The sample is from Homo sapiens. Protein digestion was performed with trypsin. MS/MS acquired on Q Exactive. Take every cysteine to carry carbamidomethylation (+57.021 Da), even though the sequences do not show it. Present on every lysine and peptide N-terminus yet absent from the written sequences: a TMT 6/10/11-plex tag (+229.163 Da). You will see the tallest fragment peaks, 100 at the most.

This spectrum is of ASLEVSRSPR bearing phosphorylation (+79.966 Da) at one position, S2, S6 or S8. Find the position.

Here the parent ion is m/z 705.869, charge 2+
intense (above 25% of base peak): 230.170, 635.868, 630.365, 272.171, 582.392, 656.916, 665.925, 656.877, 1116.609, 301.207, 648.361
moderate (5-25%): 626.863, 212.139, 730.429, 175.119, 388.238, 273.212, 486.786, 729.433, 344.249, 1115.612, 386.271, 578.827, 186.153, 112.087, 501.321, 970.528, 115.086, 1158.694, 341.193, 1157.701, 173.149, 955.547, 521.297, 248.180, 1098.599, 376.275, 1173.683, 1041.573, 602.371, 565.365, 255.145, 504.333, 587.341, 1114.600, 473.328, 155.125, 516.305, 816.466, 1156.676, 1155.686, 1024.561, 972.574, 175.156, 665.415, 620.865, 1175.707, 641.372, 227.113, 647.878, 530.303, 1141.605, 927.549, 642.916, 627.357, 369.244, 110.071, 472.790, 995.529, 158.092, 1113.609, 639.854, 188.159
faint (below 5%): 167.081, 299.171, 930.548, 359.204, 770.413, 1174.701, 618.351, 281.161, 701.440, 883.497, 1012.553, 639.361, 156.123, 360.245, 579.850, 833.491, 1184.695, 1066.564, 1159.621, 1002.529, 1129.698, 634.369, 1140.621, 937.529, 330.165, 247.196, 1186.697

The ions b7(2+) at 486.786, b6 at 816.466 and b7 at 972.574 fit S8 and not S6. b2 at 388.238, b7(2+) at 486.786 and b4 at 630.365 can be explained by S8 but not by S2. So it is S8: ASLEVSRS[Phospho]PR.

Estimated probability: 99%
Matched peaks: y1 175.119; y2 272.171; b1 301.207; b2 388.238; b3 501.321; b4 630.365; b5 729.433; b6 816.466; b7 972.574; b7(2+) 486.786; y1-NH3 158.092; y2-NH3 255.145; y3-H3PO4 341.193; y9-H3PO4 1012.553; b7-NH3 955.547; b8-H3PO4(2+) 521.297; a1 273.212; a2 360.245; a3 473.328; a4 602.371; a5 701.440; prec-H3PO4(2+) 656.877; internal SLE 330.165; imm R-NH3 112.087; cleaved tag 230.170